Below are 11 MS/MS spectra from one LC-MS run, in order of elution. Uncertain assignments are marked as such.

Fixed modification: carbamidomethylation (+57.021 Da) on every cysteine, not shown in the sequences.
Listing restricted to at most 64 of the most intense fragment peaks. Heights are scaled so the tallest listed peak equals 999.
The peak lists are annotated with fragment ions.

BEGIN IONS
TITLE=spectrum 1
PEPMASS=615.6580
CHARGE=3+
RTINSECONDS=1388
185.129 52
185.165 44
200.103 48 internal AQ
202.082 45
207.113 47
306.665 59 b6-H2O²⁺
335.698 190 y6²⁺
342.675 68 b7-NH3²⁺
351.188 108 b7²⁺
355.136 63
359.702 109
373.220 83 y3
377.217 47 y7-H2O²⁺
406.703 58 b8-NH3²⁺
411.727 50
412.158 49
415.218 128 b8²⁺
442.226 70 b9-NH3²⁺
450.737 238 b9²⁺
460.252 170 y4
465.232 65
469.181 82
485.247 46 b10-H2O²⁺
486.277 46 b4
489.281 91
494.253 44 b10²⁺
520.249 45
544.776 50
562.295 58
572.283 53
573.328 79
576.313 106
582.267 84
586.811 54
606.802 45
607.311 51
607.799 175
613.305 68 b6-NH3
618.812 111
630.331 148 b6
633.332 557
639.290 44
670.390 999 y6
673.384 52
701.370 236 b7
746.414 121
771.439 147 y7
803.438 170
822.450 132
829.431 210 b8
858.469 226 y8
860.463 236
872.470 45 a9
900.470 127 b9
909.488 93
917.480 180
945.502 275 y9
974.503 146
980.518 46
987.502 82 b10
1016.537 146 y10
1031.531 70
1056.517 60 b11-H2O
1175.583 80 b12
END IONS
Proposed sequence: RATR[Deamidated]SGAQASSTPLSPTR
Confidence in the match: high
Alternatives: none
Calculated monoisotopic mass: 1843.9500 Da; Matched intensity: 55%

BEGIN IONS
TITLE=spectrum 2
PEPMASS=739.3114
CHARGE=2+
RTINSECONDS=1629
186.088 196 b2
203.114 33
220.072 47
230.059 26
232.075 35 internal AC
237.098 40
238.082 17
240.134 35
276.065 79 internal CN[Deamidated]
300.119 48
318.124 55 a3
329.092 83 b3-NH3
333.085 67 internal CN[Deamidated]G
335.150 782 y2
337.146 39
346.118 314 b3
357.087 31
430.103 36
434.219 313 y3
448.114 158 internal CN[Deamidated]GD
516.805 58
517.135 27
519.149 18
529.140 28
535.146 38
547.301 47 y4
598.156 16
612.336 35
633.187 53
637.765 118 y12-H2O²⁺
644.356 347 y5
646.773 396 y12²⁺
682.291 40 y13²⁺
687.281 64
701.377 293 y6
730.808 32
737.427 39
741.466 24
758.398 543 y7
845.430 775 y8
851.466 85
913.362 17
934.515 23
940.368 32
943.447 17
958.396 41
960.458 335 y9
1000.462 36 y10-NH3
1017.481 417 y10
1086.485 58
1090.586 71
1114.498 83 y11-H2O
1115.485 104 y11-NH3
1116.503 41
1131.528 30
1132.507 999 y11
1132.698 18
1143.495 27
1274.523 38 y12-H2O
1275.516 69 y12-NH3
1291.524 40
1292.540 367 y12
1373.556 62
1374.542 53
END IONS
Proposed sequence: NACN[Deamidated]GDSGGPLVCR
Confidence in the match: very high
Alternatives: none
Calculated monoisotopic mass: 1476.6086 Da; Matched intensity: 84%

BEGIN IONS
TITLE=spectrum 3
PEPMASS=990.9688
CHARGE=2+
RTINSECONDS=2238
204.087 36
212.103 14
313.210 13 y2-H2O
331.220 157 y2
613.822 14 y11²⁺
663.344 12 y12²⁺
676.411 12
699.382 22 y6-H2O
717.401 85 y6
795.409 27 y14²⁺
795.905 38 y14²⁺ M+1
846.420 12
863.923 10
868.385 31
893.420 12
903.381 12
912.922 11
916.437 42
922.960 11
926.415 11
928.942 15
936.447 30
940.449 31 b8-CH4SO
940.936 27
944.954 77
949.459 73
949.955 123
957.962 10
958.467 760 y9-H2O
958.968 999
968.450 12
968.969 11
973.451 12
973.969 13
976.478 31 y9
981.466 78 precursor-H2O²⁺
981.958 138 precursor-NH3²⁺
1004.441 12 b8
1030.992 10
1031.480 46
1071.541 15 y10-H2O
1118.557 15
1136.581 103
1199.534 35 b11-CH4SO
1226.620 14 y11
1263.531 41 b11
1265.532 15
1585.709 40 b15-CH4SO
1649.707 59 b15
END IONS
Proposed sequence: M[Oxidation]NEYTVHLGSDTLGDRR picked at isotope +1
Confidence in the match: moderate
Alternatives: none

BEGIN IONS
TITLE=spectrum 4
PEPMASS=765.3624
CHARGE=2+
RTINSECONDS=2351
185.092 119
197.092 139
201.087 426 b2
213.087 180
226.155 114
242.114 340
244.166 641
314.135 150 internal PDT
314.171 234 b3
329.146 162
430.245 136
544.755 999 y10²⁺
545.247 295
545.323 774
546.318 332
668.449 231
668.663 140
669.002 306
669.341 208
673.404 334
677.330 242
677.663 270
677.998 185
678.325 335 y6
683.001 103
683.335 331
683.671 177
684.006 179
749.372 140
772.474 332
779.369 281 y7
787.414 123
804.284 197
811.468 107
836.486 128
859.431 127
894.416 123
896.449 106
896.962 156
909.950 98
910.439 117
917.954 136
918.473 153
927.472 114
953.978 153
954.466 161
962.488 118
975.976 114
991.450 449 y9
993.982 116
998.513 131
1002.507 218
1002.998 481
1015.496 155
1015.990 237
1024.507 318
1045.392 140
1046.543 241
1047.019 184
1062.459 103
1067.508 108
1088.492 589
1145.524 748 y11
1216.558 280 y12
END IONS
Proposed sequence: GE[Methyl]IAGPPDTPYEGGR
Confidence in the match: high
Alternatives: none
Calculated monoisotopic mass: 1528.7158 Da; Matched intensity: 25%

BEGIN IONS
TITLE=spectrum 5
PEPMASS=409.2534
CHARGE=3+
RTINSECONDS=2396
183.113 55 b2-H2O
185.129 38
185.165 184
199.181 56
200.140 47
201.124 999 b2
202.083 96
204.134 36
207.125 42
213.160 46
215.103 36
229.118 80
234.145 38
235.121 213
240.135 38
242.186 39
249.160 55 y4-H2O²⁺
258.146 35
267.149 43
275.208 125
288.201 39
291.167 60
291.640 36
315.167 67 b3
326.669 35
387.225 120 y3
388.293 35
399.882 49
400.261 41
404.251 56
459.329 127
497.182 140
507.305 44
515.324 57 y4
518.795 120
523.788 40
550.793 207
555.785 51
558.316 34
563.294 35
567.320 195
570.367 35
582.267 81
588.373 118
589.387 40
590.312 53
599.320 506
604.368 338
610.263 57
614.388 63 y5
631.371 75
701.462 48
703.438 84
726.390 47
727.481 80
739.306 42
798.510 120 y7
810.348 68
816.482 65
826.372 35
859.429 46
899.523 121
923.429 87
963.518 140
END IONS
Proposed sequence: LSNLALVKPE[Methyl]K
Confidence in the match: moderate
Alternatives: none

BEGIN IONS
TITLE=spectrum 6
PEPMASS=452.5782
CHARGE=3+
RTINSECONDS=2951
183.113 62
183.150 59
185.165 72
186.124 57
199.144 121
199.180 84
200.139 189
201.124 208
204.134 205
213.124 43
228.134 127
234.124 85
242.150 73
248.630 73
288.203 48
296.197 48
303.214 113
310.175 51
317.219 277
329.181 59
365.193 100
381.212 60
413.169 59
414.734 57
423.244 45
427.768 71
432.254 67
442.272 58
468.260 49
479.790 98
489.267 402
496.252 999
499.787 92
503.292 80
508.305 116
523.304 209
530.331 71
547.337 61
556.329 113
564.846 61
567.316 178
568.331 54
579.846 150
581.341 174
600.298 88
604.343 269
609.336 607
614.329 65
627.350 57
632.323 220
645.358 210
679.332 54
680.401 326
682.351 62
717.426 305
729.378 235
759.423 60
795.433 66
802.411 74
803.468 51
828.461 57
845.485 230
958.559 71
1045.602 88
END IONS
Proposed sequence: no reliable match

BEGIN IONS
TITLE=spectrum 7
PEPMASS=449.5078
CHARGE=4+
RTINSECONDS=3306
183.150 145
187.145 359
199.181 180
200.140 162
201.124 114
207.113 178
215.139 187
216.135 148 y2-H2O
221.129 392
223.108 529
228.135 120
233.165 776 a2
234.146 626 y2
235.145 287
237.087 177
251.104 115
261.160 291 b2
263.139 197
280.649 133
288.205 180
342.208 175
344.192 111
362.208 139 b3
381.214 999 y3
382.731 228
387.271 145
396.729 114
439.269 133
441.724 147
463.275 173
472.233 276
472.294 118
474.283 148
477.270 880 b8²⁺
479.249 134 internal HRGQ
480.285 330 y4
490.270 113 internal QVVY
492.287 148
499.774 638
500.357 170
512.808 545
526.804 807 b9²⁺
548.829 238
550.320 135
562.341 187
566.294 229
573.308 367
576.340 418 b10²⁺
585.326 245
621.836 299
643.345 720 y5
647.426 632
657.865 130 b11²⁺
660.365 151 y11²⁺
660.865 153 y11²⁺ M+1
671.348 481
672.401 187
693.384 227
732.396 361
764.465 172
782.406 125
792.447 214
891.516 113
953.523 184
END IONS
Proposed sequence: FLTIHRGQVVYVFSK picked at isotope +1
Confidence in the match: very high
Alternatives: none
Calculated monoisotopic mass: 1792.9988 Da; Matched intensity: 38%

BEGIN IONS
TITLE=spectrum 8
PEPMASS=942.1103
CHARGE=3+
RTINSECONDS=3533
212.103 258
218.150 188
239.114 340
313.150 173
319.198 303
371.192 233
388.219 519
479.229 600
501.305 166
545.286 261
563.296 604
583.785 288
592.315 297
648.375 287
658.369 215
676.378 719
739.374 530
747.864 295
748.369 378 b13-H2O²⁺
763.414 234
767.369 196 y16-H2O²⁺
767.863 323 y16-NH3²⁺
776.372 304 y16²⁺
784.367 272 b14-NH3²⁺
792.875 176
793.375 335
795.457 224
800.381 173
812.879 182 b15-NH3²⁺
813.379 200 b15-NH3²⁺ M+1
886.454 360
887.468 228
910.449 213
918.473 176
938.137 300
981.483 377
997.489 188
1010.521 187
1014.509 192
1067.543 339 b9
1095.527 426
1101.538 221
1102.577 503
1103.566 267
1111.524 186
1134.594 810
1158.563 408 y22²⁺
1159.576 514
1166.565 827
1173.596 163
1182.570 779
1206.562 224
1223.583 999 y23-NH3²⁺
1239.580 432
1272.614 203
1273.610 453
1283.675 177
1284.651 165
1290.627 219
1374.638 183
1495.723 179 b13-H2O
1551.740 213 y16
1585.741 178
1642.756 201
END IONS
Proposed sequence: QSGSFRYLQGM[Oxidation]LEAGEGGDWPGPGGPR picked at isotope +2
Confidence in the match: low
Alternatives: none

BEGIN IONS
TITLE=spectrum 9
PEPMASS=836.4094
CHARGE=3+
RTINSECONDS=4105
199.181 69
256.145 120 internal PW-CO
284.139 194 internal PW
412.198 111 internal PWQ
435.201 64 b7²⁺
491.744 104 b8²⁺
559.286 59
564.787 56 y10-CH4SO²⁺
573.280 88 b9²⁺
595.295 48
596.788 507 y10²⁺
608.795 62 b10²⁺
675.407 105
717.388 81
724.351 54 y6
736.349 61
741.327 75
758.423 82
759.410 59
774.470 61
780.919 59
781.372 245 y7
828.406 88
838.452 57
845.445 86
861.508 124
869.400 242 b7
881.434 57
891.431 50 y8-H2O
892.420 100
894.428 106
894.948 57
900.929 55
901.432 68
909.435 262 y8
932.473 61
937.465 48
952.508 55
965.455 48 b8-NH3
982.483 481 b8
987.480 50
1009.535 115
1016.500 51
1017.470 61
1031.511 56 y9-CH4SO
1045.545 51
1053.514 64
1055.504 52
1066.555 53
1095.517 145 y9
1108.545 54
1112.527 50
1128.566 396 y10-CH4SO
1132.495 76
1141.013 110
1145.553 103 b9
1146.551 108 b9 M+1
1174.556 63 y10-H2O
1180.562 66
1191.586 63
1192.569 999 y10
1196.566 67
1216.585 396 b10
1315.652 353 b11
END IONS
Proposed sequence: KAFCSFQIYAVPWQGTM[Oxidation]TLS[Formyl]K
Confidence in the match: low
Alternatives: KAFCSFQIYAVPWQGT[Formyl]M[Oxidation]TLSK [very low]; KAFCSFQIYAVPWQGTM[Oxidation]T[Formyl]LSK [very low]
The fragments leave the site open.

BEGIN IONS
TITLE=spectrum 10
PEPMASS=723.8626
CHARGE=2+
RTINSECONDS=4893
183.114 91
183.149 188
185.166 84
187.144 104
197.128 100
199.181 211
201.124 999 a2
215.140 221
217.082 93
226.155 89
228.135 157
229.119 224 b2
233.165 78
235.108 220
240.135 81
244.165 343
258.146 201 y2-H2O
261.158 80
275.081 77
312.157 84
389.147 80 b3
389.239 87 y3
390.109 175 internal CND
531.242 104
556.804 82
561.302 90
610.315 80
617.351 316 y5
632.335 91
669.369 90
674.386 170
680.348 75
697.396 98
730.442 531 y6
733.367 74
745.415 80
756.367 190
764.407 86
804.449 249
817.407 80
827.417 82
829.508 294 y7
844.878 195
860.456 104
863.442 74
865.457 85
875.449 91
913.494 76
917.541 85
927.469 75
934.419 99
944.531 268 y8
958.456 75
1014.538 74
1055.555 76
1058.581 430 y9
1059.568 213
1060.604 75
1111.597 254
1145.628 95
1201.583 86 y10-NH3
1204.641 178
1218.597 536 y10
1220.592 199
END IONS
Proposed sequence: DICNDVLS[Formyl]LLEK
Confidence in the match: high
Alternatives: none
Calculated monoisotopic mass: 1445.7072 Da; Matched intensity: 41%

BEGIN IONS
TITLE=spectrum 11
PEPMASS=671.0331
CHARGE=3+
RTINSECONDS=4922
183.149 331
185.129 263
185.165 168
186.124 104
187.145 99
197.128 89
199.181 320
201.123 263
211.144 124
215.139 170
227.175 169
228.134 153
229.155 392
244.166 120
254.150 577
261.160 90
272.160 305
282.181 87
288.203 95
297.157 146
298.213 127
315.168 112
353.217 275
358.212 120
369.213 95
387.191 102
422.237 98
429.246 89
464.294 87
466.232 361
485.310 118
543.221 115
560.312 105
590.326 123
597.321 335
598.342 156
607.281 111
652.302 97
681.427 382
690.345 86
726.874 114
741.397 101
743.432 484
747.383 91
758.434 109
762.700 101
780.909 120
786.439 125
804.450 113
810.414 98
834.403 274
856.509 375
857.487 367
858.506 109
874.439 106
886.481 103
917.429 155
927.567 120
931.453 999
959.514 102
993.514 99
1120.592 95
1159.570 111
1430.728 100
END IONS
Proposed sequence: not identified

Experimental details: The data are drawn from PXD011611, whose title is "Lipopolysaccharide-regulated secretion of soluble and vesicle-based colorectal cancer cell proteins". Species sampled: Homo sapiens. Experimental condition: health: colorectal cancer. The peptides come from proteins digested with trypsin. Spectra were recorded on Q Exactive using HCD fragmentation.